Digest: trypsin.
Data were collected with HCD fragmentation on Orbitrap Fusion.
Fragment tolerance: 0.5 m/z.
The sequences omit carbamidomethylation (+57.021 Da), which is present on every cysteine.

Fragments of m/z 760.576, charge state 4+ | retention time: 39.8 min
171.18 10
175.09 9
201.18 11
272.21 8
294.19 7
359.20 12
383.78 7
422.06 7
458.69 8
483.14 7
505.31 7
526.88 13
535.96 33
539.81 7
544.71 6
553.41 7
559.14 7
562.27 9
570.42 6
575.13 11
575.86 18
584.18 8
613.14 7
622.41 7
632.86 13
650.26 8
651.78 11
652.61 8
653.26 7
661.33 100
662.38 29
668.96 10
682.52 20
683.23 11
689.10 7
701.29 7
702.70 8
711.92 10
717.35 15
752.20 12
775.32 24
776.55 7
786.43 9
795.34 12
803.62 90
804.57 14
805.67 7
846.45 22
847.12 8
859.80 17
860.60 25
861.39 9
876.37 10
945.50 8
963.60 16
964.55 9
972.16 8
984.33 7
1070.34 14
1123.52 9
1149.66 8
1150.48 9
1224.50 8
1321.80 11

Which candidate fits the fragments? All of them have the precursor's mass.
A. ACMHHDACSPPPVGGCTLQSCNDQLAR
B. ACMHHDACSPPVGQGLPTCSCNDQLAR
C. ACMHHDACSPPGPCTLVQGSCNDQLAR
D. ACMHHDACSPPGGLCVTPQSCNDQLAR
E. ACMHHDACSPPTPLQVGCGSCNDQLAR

Choose B, ACMHHDACSPPVGQGLPTCSCNDQLAR. The number of matched b and y ions is 14 for A, 22 for B, 17 for C, 16 for D and 14 for E.

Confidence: high, 99%
Fragment matches:
mz,ion
175.09,y1
359.20,y3
535.96,b9++ or b15+++
562.27,y9++
584.18,b10++
632.86,b11++
661.33,y11++
682.52,b12++
752.20,b6
803.62,b15++
859.80,b16++
876.37,y7
945.50,y8-H2O
1070.34,b9
1123.52,y9
1224.50,y10